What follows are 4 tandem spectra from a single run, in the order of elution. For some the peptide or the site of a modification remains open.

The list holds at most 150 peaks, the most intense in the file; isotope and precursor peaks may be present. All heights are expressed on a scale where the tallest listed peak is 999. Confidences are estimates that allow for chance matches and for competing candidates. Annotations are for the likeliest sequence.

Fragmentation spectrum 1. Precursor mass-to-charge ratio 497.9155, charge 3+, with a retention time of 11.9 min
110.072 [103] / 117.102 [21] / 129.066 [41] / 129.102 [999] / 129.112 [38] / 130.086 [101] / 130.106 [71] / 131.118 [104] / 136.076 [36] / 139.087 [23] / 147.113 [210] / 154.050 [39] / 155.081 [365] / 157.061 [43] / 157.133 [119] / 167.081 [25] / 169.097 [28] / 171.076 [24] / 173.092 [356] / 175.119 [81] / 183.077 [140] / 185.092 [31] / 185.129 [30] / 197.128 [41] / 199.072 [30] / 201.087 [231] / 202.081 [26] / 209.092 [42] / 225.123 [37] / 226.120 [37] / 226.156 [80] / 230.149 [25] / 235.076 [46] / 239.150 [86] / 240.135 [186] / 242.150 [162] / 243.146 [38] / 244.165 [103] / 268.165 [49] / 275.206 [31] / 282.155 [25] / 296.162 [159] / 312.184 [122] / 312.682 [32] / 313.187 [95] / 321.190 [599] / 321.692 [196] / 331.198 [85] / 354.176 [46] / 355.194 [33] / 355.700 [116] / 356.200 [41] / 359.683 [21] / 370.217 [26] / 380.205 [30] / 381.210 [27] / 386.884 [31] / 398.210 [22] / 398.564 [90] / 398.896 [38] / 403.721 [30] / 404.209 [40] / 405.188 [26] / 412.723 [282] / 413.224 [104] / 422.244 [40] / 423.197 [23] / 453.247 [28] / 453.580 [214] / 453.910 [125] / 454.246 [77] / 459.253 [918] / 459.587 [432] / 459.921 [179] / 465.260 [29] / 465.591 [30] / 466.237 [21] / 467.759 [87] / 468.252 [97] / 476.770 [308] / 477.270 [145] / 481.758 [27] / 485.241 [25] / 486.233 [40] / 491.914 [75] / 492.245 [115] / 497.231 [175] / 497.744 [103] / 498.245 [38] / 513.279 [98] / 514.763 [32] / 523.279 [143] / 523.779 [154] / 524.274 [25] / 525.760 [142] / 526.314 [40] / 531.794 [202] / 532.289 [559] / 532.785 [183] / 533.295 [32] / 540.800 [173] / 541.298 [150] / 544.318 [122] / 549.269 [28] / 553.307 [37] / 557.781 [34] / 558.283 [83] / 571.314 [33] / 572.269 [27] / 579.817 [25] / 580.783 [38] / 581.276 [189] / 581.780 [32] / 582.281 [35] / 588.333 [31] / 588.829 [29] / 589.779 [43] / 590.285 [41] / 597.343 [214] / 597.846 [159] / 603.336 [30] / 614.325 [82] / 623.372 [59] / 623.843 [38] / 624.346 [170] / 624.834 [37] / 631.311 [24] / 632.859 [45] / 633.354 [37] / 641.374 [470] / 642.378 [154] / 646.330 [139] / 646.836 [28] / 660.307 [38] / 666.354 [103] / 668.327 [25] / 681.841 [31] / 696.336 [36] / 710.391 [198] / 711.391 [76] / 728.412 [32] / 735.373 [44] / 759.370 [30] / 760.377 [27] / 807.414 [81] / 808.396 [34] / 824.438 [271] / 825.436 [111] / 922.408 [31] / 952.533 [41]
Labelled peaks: 147.113 = y1 +K; 244.165 = y2 +P; 331.198 = y3 +S; 544.318 = y5 +GR; 641.374 = y6 +P; 321.190 = y6^2; 922.408 = y8 +NS(+79.97); 525.760 = y9^2 +K; 646.330 = y11^2 +LQ; 201.087 = b2 +EA; 581.276 = b10^2; 129.102 = y1-H2O; 130.086 = y1-NH3; 226.156 = y2-H2O; 313.187 = y3-H2O; 526.314 = y5-H2O; 624.346 = y6-NH3; 312.184 = y6-H2O^2; 710.391 = y7-H3PO4; 355.700 = y7-H3PO4^2; 824.438 = y8-H3PO4; 412.723 = y8-H3PO4^2; 952.533 = y9-H3PO4; 476.770 = y9-H3PO4^2; 540.800 = y10-H3PO4^2; 580.783 = y10-H2O^2; 597.343 = y11-H3PO4^2; 632.859 = y12-H3PO4^2; 183.077 = b2-H2O; 296.162 = b3-H2O; 666.354 = b6-H2O; 532.289 = b10-H3PO4^2; 572.269 = b10-H2O^2; 173.092 = a2; 465.260 = p-H3PO4^3; 491.914 = p-H2O^3; 492.245 = p-NH3^3; 155.081 = int. PG; 157.133 = int. AL-CO; 167.081 = int. SP-H2O; 185.092 = int. SP; 185.129 = int. AL; 242.150 = int. LQ; 243.146 = int. KN; 129.112 = R immonium; 130.106 = y1-H2O iso1; 321.692 = y6^2 iso1; 356.200 = y7-H3PO4^2 iso1; 413.224 = y8-H3PO4^2 iso1; 465.591 = p-H3PO4^3 iso1; 477.270 = y9-H3PO4^2 iso1; 541.298 = y10-H3PO4^2 iso1; 581.780 = b10^2 iso1; 582.281 = b10^2 iso2; 597.846 = y11-H3PO4^2 iso1; 642.378 = y6 iso1; 646.836 = y11^2 iso1; 711.391 = y7-H3PO4 iso1; 825.436 = y8-H3PO4 iso1
First choice: EALQKNS(+79.97)PGRSPK
ID confidence: 99%
Not ruled out: none in contention
Formula: C59H103N20O23P; Calculated monoisotopic mass: 1490.7243 Da; Precursor mass error: +0.3 ppm; Protein match: Translocon-associated protein subunit alpha (MEDL_60177, A0A8S3V1R7); Location: 247-259

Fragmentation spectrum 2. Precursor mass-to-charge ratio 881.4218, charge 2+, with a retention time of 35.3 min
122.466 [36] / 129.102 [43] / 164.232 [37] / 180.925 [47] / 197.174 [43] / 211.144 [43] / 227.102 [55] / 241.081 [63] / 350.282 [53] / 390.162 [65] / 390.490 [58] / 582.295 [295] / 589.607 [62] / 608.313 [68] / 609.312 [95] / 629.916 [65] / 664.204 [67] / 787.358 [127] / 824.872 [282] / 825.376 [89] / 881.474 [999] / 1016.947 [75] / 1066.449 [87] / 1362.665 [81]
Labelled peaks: 582.295 = y5; 824.872 = y15^2; 211.144 = b2 +IP; 129.102 = y1-H2O; 825.376 = y15^2 iso1
First choice: IPPN(+0.98)QDGSC(+57.02)PIPHNSK
ID confidence: 35%
Not ruled out: IPPNQDGSC(+57.02)PIPHNSK with an M+1 precursor [15%]; IPPNQ(+0.98)DGSC(+57.02)PIPHNSK [10%]
Either deamidation, or the instrument picked a heavier isotope.

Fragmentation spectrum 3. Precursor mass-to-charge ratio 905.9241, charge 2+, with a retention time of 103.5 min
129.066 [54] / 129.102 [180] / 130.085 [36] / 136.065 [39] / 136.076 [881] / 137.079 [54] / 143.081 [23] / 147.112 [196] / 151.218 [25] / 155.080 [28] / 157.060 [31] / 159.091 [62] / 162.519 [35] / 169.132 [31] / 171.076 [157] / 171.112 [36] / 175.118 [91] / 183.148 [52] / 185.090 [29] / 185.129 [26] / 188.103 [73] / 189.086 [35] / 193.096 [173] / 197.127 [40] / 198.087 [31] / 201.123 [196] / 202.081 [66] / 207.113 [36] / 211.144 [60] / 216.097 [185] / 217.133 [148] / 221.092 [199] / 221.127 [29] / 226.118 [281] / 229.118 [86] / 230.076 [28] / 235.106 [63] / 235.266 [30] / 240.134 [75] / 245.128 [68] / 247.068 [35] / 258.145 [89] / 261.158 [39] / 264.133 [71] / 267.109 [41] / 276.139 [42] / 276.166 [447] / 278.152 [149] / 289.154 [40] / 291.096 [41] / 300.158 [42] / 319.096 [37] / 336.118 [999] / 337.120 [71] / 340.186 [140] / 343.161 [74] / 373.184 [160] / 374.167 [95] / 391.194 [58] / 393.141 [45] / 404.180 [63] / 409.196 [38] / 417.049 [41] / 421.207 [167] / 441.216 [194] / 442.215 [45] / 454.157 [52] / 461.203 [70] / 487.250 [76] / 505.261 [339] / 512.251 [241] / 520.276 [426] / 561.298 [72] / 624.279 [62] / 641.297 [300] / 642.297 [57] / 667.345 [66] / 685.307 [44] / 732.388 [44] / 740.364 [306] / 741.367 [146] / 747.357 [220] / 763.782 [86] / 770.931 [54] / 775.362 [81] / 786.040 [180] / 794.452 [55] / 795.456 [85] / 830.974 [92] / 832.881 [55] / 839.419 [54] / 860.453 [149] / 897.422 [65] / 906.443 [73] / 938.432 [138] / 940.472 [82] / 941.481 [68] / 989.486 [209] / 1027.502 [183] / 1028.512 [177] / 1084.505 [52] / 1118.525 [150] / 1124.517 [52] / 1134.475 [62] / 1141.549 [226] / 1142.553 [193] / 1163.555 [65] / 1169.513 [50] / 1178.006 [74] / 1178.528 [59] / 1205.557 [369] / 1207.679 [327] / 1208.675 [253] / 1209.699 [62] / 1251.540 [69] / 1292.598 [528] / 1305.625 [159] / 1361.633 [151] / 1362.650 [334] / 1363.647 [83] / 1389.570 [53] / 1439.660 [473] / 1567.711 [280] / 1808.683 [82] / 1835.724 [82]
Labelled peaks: 147.112 = y1 +K; 278.152 = y2 +M; 441.216 = y3 +Y; 512.251 = y4 +A; 641.297 = y5 +E; 740.364 = y6 +V; 839.419 = y7 +V; 940.472 = y8 +T; 1027.502 = y9 +S; 1141.549 = y10 +N; 1361.633 = y12 +GY; 221.092 = b2 +YG; 336.118 = b3 +D; 129.102 = y1-H2O; 130.085 = y1-NH3; 505.261 = y9-H2O^2; 1124.517 = y10-NH3; 193.096 = a2; 343.161 = int. GDLG; 136.076 = Y immonium; 137.079 = Y immonium iso1; 337.120 = b3 iso1; 442.215 = y3 iso1; 642.297 = y5 iso1; 741.367 = y6 iso1; 941.481 = y8 iso1; 1028.512 = y9 iso1; 1142.553 = y10 iso1
First choice: YGDLGYNSTVVEAYMK with an M+1 precursor
ID confidence: 99%
Not ruled out: none in contention
Formula: C81H120N18O27S; Calculated monoisotopic mass: 1808.8291 Da; Protein match: NADH dehydrogenase [ubiquinone] 1 beta subcomplex subunit 10 (MEDL_31146, A0A8S3SAQ3); Location: 124-139

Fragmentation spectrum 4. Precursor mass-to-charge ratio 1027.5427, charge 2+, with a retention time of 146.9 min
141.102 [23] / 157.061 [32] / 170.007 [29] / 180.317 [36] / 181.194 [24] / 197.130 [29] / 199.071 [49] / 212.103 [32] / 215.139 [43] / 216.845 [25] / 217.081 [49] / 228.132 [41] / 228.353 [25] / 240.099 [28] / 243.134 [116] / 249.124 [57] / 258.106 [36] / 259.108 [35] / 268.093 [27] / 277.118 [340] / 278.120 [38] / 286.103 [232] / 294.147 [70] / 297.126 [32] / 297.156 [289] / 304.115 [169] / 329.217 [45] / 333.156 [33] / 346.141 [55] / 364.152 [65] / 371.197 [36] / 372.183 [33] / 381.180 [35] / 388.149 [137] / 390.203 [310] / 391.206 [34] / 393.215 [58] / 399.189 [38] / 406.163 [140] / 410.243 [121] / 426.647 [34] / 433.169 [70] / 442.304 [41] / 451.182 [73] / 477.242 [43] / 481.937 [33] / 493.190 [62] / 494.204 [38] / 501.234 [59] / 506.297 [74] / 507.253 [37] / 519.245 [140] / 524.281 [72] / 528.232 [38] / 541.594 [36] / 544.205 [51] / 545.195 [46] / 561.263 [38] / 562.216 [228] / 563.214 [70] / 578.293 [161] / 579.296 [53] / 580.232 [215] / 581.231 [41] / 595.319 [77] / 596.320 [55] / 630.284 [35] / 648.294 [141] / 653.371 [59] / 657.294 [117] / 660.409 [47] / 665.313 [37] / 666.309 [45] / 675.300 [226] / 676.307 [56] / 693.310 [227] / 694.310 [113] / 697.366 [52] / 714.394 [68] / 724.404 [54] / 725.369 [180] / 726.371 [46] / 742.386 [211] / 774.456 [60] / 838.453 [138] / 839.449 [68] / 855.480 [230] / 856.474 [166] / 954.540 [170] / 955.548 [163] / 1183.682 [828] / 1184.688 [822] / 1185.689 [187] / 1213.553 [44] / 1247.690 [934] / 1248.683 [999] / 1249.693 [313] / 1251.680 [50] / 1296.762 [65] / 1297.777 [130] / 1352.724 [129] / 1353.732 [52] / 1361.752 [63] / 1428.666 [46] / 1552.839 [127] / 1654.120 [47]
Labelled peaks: 294.147 = y2 +M(+15.99)K; 393.215 = y3 +V; 506.297 = y4 +L; 653.371 = y5 +F; 724.404 = y6 +A; 838.453 = y7 +N; 1247.690 = y11; 304.115 = b3 +SSE; 451.182 = b4 +F; 580.232 = b5 +E; 693.310 = b6 +L; 277.118 = y2-NH3; 329.217 = y3-CH4SO; 442.304 = y4-CH4SO; 660.409 = y6-CH4SO; 774.456 = y7-CH4SO; 1183.682 = y11-CH4SO; 1296.762 = y12-CH4SO; 157.061 = b2-H2O; 286.103 = b3-H2O; 433.169 = b4-H2O; 562.216 = b5-H2O; 675.300 = b6-H2O; 665.313 = a6; 297.156 = int. PAQ; 333.156 = int. NAF; 346.141 = int. SEF-H2O; 364.152 = int. SEF; 388.149 = int. EFE-H2O; 390.203 = int. FEL; 406.163 = int. EFE; 410.243 = int. IPAQ; 493.190 = int. SEFE; 519.245 = int. EFEL; 524.281 = int. PAQLN; 595.319 = int. PAQLNA; 278.120 = y2-NH3 iso1; 391.206 = int. FEL iso1; 563.214 = b5-H2O iso1; 581.231 = b5 iso1; 596.320 = int. PAQLNA iso1; 676.307 = b6-H2O iso1; 694.310 = b6 iso1; 1184.688 = y11-CH4SO iso1; 1185.689 = y11-CH4SO iso2; 1248.683 = y11 iso1; 1249.693 = y11 iso2
First choice: SSEFELIPAQLNAFLVM(+15.99)K with an M+1 precursor
ID confidence: 90%
Not ruled out: SSEFELIPAQ(+0.98)LNAFLVM(+15.99)K [5%]
Either deamidation, or the instrument picked a heavier isotope.
Formula: C94H149N21O28S; Calculated monoisotopic mass: 2052.0602 Da; Protein match: Peptidase M60 domain-containing protein (MEDL_24030, A0A8S3RKI2); Location: 284-301

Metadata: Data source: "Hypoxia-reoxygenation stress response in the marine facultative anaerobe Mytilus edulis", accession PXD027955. The sample comes from Mytilus edulis. Sample conditions: material: digestive gland mitochondria; extract: phosphoprotein enrichment; treatment: normoxic control. The digest was prepared with trypsin. For these measurements the instrument was Q Exactive.